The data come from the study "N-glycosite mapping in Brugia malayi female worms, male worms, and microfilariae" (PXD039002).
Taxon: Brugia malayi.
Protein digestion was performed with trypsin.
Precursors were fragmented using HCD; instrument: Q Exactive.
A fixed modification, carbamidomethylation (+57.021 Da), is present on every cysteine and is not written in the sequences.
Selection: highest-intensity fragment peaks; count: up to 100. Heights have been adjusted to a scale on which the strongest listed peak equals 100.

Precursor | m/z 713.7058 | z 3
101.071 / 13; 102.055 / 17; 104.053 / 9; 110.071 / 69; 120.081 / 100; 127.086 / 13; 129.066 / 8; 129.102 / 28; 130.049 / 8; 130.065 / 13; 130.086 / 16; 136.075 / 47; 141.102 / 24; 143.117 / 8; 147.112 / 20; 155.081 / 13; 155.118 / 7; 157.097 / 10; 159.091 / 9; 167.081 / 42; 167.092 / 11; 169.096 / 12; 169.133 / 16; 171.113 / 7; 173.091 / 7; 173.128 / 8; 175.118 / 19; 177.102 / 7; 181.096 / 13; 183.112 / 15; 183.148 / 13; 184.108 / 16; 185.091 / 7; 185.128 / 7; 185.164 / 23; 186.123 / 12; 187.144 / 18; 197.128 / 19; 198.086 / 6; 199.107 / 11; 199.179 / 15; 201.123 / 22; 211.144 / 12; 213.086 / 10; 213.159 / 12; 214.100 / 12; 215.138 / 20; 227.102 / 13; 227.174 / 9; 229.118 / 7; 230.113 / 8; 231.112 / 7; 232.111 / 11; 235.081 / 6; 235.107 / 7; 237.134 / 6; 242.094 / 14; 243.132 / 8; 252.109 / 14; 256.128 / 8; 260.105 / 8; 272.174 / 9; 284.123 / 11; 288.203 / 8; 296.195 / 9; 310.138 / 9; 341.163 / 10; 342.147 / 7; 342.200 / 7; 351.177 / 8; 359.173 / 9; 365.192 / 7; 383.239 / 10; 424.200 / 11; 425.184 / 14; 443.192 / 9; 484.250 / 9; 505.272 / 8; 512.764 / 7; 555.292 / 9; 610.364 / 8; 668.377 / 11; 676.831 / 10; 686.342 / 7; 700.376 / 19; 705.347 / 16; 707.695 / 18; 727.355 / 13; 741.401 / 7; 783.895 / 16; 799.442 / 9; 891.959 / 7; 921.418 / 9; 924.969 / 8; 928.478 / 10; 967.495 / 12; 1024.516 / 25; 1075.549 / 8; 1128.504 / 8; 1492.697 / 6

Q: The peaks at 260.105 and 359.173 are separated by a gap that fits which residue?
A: They sit 99.068 apart, and that matches valine (V) (residue mass 99.068).

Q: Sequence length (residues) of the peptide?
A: Its length is 20 residues.

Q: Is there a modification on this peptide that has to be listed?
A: Nope.

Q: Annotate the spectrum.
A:
| m/z | ion |
|---|---|
| 147.11 | y(1) |
| 383.24 | y(3) |
| 610.36 | y(5) |
| 741.40 | y(6) |
| 967.50 | y(8) |
| 484.25 | y(8)++ |
| 1024.52 | y(9) |
| 512.76 | y(9)++ |
| 676.83 | y(13)++ |
| 727.36 | y(14)++ |
| 783.90 | y(15)++ |
| 260.11 | b(2) |
| 359.17 | b(3) |
| 129.10 | y(1)-H2O |
| 130.09 | y(1)-NH3 |
| 242.09 | b(2)-H2O |
| 341.16 | b(3)-H2O |
| 342.15 | b(3)-NH3 |
| 443.19 | b(4)-NH3 |
| 555.29 | b(5)-H2O |
| 668.38 | b(6)-H2O |
| 101.07 | a(1) |
| 232.11 | a(2) |
| 707.70 | parent-H2O+++ |
| 284.12 | GPE internal |
| 351.18 | NHV internal |
| 365.19 | INH internal |
| 102.06 | immonium E |
| 104.05 | immonium M |
| 110.07 | immonium H |

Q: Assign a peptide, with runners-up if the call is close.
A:
1. QMVTLLTGDGVGPEMINHVK | 0.99

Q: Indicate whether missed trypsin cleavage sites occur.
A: No.

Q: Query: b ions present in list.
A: b2 and b3.

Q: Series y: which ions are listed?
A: y1, y3, y5, y6, y8, y9, y13, y14 and y15.

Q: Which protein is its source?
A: Isocitrate dehydrogenase [NAD] subunit, mitochondrial (Bm7104, A0A4E9EW33), residues 60 to 79; it is shared, with other genes numbering 1.